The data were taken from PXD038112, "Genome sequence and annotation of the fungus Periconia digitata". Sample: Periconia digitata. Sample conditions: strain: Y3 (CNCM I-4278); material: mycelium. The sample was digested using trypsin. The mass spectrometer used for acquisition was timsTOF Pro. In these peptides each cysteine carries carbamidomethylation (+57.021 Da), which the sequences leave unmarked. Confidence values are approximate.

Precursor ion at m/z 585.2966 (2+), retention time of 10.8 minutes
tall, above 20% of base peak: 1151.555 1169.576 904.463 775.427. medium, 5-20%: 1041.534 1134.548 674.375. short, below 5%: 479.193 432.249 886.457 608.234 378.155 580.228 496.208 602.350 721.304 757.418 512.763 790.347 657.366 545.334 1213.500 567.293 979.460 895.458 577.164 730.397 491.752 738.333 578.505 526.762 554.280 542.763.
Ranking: {"QHETELSGLR": "firm, 99%"}
Formula: C48H80N16O18; Theoretical neutral mass: 1168.5836 Da; Precursor mass error: -4.3 ppm; Cleavages seen: 5 of 9; Precursor neutral mass: 1168.579 Da
Matched peaks:
ion	m/z
prec	1169.576
y8	904.463
y7	775.427
y6	674.375
y4	432.249
y8-H2O	886.457
b4	496.208
b6-NH3	721.304
y7-H2O	757.418
y5	545.334
b6	738.333